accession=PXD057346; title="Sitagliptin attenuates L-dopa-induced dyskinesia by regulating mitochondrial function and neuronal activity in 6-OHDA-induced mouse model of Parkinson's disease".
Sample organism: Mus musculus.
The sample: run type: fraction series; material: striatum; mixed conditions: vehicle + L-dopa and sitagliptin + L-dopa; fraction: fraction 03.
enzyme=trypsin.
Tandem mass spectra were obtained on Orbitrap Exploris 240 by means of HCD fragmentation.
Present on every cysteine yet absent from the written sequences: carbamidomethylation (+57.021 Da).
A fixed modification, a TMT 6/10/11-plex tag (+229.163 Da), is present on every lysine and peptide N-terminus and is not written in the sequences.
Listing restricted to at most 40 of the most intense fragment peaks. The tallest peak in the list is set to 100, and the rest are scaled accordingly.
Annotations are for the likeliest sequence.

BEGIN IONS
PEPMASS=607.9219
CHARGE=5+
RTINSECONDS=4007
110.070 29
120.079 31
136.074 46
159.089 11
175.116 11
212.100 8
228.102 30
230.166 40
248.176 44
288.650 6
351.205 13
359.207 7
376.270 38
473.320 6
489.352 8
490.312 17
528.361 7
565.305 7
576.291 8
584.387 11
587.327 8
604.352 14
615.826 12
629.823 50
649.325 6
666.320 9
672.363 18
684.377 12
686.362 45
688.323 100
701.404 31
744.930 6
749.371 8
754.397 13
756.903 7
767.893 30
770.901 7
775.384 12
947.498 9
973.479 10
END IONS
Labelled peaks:
120.08	immonium F
136.07	immonium Y
212.10	int PN
230.17	intact tag
351.21	y4++
359.21	b1
376.27	y1
490.31	y2
587.33	y3-NH3
604.35	y3
649.33	b12+++
684.38	y4-NH3
688.32	b4
701.40	y4
973.48	b12++
Candidate: EVDDPRKPNCFELYIPNNK
P(correct): 90%
Mass error: -13.9 ppm
Intensity explained: 48%
Bond coverage: 7 of 18
Protein match: Cytohesin-2 (Cyth2, P63034)
Protein's organism: Mus musculus
Precursor neutral mass: 3034.573 Da
Stretches of unproven order: V2-D4, P5-E12, L13-I15